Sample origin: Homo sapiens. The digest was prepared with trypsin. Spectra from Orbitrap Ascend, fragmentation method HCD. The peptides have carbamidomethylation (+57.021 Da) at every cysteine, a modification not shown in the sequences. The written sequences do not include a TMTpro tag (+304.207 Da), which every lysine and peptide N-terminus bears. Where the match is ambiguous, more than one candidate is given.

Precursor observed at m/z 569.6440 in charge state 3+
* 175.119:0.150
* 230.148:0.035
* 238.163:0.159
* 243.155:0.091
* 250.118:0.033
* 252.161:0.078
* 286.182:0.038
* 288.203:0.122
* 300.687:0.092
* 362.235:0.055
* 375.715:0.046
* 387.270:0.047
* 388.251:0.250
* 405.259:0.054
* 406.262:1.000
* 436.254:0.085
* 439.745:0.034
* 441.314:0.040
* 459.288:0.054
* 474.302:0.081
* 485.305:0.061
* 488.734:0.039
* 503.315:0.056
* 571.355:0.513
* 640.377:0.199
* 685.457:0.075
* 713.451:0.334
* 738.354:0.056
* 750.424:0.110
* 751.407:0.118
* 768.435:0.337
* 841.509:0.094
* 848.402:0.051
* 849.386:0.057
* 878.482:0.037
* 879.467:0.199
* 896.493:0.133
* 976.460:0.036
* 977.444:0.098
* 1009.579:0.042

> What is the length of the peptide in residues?
The peptide is 12 residues long.

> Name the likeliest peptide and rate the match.
TPPLQQS[+79.9663]PSVIR
Confidence: very high

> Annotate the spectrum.
175.119: y1
288.203: y2
387.270: y3
474.302: y4
571.355: y5
286.182: y5 2+
738.354: y6
406.262: b1
503.315: b2
713.451: b4
841.509: b5
640.377: y6-H3PO4
768.435: y7-H3PO4
848.402: y7-H2O
849.386: y7-NH3
896.493: y8-H3PO4
976.460: y8-H2O
977.444: y8-NH3
488.734: y8-H2O 2+
1009.579: y9-H3PO4
485.305: b2-H2O
685.457: a4
436.254: internal-PPLQ

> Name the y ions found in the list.
y1, y2, y3, y4, y5 and y6.

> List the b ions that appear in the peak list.
b1, b2, b4 and b5.

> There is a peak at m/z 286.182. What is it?
m/z 286.182 is y5 2+: the last 5 residues (PSVIR), charge 2+.